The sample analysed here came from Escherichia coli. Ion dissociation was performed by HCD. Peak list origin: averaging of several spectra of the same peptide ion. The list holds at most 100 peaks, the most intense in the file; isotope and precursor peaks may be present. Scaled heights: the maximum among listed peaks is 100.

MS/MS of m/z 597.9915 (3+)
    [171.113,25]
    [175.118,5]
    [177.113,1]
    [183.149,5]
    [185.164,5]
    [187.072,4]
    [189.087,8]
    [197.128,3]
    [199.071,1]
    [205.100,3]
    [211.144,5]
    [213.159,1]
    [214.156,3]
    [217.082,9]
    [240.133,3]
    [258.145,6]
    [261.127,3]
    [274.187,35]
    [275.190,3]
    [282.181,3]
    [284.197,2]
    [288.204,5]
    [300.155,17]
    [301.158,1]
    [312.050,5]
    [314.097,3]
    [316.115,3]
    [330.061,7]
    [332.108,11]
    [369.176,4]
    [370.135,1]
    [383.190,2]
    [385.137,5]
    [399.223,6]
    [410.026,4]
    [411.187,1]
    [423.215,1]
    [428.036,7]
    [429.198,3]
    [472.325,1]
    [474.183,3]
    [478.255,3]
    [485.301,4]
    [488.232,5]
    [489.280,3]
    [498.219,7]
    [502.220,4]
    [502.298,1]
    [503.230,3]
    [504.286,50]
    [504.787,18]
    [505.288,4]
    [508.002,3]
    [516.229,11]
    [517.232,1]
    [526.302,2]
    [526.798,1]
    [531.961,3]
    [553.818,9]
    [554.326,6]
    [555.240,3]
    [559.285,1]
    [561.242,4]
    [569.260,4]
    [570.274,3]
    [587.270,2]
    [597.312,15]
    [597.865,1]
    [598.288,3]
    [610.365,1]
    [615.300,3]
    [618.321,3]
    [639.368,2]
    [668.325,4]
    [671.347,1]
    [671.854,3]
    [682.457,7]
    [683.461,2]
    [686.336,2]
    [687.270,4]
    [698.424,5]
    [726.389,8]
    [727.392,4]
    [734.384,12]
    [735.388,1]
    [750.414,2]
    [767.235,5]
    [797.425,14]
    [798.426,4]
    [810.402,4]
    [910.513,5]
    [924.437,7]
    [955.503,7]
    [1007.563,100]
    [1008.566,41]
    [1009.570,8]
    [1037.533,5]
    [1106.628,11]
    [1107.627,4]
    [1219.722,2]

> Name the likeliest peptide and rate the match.
#1 VASEDALVPLASHLDVR 99%

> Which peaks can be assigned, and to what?
1007.563 y9 | 504.286 y9(2+) | 1008.566 y9 isotope | 274.187 y2 | 171.113 b2 | 504.787 y9(2+) isotope | 300.155 int DAL | 797.425 y7 | 332.108 int SED | 1106.628 y10 | 553.818 y10(2+) | 217.082 int SE | 1009.570 y9 2nd isotope | 189.087 int SE-28 | 726.389 y6 | 258.145 b3 | 554.326 y10(2+) isotope | 399.223 y7(2+) | 910.513 y8 | 211.144 int PL | 185.164 int LV-28 | 175.118 y1 | 183.149 int PL-28 | 505.288 y9(2+) 2nd isotope | 187.072 int DA | 502.220 b5 | 369.176 b4-18 | 668.325 b7-18 | 1107.627 y10 isotope | 727.392 y6 isotope | 798.426 y7 isotope | 275.190 y2 isotope | 282.181 int PLA | 197.128 int VP | 314.097 int SED-18 | 316.115 int EDA | 429.198 int EDAL | 555.240 b6-18 | 503.230 b5 isotope | 240.133 b3-18 | 284.197 int ALV | 686.336 b7 | 639.368 y5 | 1219.722 y11 | 301.158 int DAL isotope | 610.365 y11(2+) | 502.298 y4 | 213.159 int LV | 199.071 int SE-18

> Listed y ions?
y1, y2, y4, y5, y6, y7, y8, y9, y10 and y11.

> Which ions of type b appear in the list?
b2, b3, b5 and b7.